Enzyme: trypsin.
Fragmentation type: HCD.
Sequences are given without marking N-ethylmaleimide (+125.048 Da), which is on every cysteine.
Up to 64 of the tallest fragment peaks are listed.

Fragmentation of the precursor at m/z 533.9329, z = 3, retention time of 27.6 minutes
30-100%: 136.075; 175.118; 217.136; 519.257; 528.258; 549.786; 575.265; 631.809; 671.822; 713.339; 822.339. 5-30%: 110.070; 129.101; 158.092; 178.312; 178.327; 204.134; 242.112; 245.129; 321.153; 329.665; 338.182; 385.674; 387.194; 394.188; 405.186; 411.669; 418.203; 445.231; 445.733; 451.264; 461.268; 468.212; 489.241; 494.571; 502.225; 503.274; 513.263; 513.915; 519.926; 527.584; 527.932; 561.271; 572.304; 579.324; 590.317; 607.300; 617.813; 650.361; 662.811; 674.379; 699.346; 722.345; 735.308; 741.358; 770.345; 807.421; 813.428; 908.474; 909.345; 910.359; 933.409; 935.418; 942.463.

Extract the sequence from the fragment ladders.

From precursor m/z 533.9329 and charge 3+, the neutral mass comes to 1598.777 Da.

y ions: C-terminus first, starting mass water plus a proton (19.018):
y1 175.118: +156.100 = R
y2 338.182: +163.064 = Y
y3 451.264: +113.082 = L/I
y4 579.324: +128.060 = Q
y5 650.361: +71.037 = A
y6 813.428: +163.067 = Y
y7 942.463: +129.035 = E
Step from the final y ion to the whole peptide (MH+): 657.32 = a gap, not read here

b ions, from the N-terminus, starting at a proton (1.007):
b 387.194: +386.187 = a gap, not read here
b 502.225: +115.031 = D

The complement of y 942.463 lies 156.10 from b 502.225: R

So far the sequence reads {386.187}DREYAQLYR, with masses in place of the unread parts. Mass does not tell L from I, so L stands for either.

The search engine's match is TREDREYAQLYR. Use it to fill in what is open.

Gap 386.187 -> TRE (386.191)
The peptide's calculated mass is 1598.780 Da.

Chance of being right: 0.99
Peak annotations:
mz,ion
175.118,y1
338.182,y2
451.264,y3
579.324,y4
650.361,y5
813.428,y6
942.463,y7
549.786,y8++
607.300,y9++
671.822,y10++
387.194,b3
502.225,b4
329.665,b5++
394.188,b6++
575.265,b9++
631.809,b10++
713.339,b11++
158.092,y1-NH3
321.153,y2-NH3
662.811,y10-H2O++
741.358,y11-NH3++
770.345,b6-NH3
385.674,b6-NH3++
933.409,b7-NH3
527.932,parent-H2O+++
528.258,parent-NH3+++
136.075,Imm-Y